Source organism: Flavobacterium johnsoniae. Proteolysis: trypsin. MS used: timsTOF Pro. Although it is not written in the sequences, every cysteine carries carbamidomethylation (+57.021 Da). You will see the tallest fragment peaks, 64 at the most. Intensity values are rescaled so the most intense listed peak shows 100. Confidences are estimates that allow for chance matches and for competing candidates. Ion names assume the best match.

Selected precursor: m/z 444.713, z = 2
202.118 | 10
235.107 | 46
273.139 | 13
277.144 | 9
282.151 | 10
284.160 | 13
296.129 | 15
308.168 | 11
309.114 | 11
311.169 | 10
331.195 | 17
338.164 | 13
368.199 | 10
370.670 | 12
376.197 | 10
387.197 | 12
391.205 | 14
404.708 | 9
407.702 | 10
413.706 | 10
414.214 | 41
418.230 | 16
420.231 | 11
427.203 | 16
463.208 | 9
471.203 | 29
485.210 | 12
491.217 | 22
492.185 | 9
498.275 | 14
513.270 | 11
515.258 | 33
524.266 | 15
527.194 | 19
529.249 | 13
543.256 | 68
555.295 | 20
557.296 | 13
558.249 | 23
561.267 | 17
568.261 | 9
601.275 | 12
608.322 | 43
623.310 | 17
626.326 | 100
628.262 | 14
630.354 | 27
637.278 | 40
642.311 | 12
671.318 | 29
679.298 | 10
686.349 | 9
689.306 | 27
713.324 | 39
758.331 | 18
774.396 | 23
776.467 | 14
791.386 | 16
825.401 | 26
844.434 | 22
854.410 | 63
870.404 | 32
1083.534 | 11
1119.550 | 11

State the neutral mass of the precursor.
Multiplying (m/z − 1.00728) by 2 gives a neutral mass of 887.411 Da.

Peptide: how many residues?
8 amino acid residues.

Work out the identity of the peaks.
[(331.195, "y3+"), (418.230, "y4+"), (555.295, "y5+"), (626.326, "y6+"), (387.197, "y7++"), (471.203, "b4+"), (608.322, "y6-H2O+"), (637.278, "b6-H2O+"), (235.107, "a2+")]

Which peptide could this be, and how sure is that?
DFAHSPSK (confidence 99%)

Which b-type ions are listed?
b4.

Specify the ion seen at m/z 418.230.
m/z 418.230 is due to y4+, that is, the last 4 residues (SPSK), charge 1+.